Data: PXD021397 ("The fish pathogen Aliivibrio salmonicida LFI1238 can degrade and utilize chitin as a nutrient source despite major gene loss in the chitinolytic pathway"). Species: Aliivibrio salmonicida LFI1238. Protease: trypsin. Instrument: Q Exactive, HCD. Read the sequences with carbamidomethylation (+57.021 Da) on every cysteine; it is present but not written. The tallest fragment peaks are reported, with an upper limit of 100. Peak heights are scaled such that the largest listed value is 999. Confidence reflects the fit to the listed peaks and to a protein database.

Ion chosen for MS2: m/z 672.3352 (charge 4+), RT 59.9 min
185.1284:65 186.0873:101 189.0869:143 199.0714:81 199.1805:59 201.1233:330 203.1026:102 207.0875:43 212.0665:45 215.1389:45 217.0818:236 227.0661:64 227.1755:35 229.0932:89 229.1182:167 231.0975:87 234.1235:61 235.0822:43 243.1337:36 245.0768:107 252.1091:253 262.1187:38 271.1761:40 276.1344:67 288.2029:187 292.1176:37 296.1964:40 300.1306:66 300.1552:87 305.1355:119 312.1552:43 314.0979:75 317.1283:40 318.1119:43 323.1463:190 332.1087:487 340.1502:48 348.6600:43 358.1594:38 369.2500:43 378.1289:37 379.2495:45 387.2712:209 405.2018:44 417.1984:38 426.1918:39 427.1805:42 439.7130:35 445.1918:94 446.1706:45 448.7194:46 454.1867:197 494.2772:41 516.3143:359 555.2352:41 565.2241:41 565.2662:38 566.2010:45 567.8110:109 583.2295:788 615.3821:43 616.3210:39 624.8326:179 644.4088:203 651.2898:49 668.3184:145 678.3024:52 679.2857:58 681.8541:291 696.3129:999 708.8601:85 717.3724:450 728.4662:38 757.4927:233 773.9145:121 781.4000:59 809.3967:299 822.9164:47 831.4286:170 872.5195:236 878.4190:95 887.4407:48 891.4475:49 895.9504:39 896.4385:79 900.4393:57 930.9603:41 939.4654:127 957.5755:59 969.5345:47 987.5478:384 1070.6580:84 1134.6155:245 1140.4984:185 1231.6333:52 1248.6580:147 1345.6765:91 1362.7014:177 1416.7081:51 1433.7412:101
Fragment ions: 185.1284 = internal LA, 186.0873 = internal NA, 189.0869 = internal SE-CO, 199.0714 = internal SE-H2O, 199.1805 = internal LL-CO, 201.1233 = internal LS, 215.1389 = internal EL-CO, 217.0818 = internal SE, 227.0661 = internal ED-H2O, 227.1755 = internal LL, 229.0932 = internal NN, 229.1182 = internal DL, 234.1235 = internal NF-CO, 235.0822 = b2-NH3, 243.1337 = internal EL, 245.0768 = internal ED, 252.1091 = b2, 262.1187 = internal NF, 271.1761 = y2-NH3, 288.2029 = y2, 292.1176 = b5++, 300.1306 = internal ANN, 300.1552 = internal DLA, 305.1355 = b3-H2O, 314.0979 = internal SED-H2O, 317.1283 = internal NAM, 323.1463 = b3, 332.1087 = internal SED, 340.1502 = b6-NH3++, 348.6600 = b6++, 358.1594 = internal EDL, 378.1289 = internal FDD, 379.2495 = y6++, 387.2712 = y3, 405.2018 = b7++, 426.1918 = a4, 439.7130 = b8-H2O++, 445.1918 = internal LSED, 446.1706 = internal NAME, 448.7194 = b8++, 454.1867 = b4, 494.2772 = y8++, 516.3143 = y4, 555.2352 = a5, 565.2241 = b5-H2O, 566.2010 = b5-NH3, 567.8110 = y9++, 583.2295 = b5, 616.3210 = y10-NH3++, 624.8326 = y10++, 644.4088 = y5, 668.3184 = a6, 678.3024 = b6-H2O, 679.2857 = b6-NH3, 681.8541 = y11++, 696.3129 = b6, 708.8601 = y12-NH3++, 717.3724 = y12++, 757.4927 = y6, 773.9145 = y13++, 781.4000 = a7, 809.3967 = b7, 822.9164 = y14-NH3++, 831.4286 = y14++, 872.5195 = y7, 878.4190 = b8-H2O, 887.4407 = y15-NH3++, 895.9504 = y15++, 930.9603 = y16-NH3++, 939.4654 = y16++, 969.5345 = y8-H2O, 987.5478 = y8, 1134.6155 = y9, 1140.4984 = b10, 1231.6333 = y10-NH3, 1248.6580 = y10, 1345.6765 = y11-NH3, 1362.7014 = y11, 1416.7081 = y12-NH3, 1433.7412 = y12
Top candidate: HNAMELLSEDLANNFDDLKEVLR (prob. 0.99)
Modified residues: none; Theoretical neutral mass: 2685.3068 Da; Source protein: Threonine synthase (thrC, B6EKY6); Species: Aliivibrio salmonicida; Measured neutral mass: 2685.312 Da